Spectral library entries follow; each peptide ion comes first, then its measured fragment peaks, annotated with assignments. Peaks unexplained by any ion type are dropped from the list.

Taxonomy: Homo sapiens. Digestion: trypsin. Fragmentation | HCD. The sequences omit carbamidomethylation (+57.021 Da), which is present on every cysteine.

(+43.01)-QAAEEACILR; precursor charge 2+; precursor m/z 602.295
-----
84.045	55 imm E-H2O
86.097	100 imm L/I
101.072	38 imm Q
102.055	17 imm E
112.088	6 imm R-NH3
115.087	6 int(AA-CO)
143.081	5 int(AA)
144.076	28 a1
158.093	7 y1-NH3
172.072	88 b1
175.119	54 y1
201.087	7 int(AE)
226.083	38 b2-NH3
243.110	50 b2
288.203	21 y2
297.119	17 b3-NH3
314.144	6 b3
561.319	5 y4
632.356	33 y5
761.395	35 y6
872.424	4 y7-H2O
890.434	29 y7
961.482	28 y8
1032.514	34 y9
-----
Probability: 0.99

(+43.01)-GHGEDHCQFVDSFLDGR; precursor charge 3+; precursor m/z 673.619
-----
158.092	10 y1-NH3
167.093	14 int(HG-CO)
175.119	15 y1
195.088	14 int(HG)
210.098	12 a2
215.115	11 y2-NH3
229.118	4 int(LD)
232.140	100 y2
238.093	23 b2
289.096	11 int(CQ)
295.115	7 b3
330.143	5 y3-NH3
338.626	9 b6 2+
418.640	23 b7 2+
424.157	6 b4
439.157	10 int(HGED)
460.251	11 y4
474.158	10 b8-NH3 2+
482.670	38 b8 2+
539.184	17 b5
556.204	9 b9 2+
607.322	12 y5
648.244	6 a6
676.242	12 b6
694.351	56 y6
791.372	6 y7-H2O
809.378	66 y7
836.273	5 b7
908.447	34 y8
1055.517	26 y9
1166.547	8 y10-NH3
1183.580	7 y10
1343.596	5 y11
-----
Probability: 0.99

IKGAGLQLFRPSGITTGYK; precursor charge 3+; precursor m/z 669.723
-----
129.103	56 y1-H2O
130.088	5 y1-NH3
136.077	7 imm Y
147.114	7 y1
215.142	1 int(IT)
242.188	5 b2
299.175	1 int(GLQ)
310.179	3 y2
367.201	6 y3
468.249	2 y4
569.297	2 y5
632.027	32 y18 3+
734.402	3 y13 2+
819.457	11 y15 2+
874.489	7 y17-H2O 2+
883.490	100 y17 2+
923.482	6 y9
947.543	5 y18 2+
-----
Probability: 0.99